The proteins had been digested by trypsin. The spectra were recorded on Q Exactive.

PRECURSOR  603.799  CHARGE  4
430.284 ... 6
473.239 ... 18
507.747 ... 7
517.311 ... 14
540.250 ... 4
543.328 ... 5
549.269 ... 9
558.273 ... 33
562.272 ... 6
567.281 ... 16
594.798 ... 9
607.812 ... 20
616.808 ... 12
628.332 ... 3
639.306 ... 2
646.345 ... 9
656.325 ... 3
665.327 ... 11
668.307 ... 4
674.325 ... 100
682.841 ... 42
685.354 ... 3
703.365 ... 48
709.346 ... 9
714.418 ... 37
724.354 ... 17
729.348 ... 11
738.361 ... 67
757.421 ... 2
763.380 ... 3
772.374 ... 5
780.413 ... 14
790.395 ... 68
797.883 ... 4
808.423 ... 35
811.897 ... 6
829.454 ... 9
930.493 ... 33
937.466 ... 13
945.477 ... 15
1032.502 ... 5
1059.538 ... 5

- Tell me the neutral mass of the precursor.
  It comes to 2411.167 Da, via (m/z − 1.00728) × 4.

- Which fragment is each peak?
  473.239  b8++
507.747  b9-H2O++
558.273  b10-H2O++
562.272  b5+
567.281  b10++
607.812  b11-H2O++
616.808  b11++
628.332  y6-H2O+
646.345  y6+
665.327  b12-H2O++
674.325  b12++
685.354  y7-H2O+
703.365  y7+
709.346  b6+
729.348  b13-H2O++
738.361  b13++
772.374  y8-H2O+
780.413  a7+
790.395  y8+
808.423  b7+
811.897  b14++
937.466  y9+
945.477  b8+
1032.502  b9+

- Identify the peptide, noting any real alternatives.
  RANGYFVHSTVDQFSGESSPVK
Reliability: 0.99

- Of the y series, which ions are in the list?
  y6, y7, y8 and y9.

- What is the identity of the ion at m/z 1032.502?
  The peak at m/z 1032.502 is assigned to b9+, which represents the first 9 residues (RANGYFVHS), charge 1+.

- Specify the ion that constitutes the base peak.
  Peak m/z 674.325 -> b12++: the first 12 residues (RANGYFVHSTVD), charge 2+.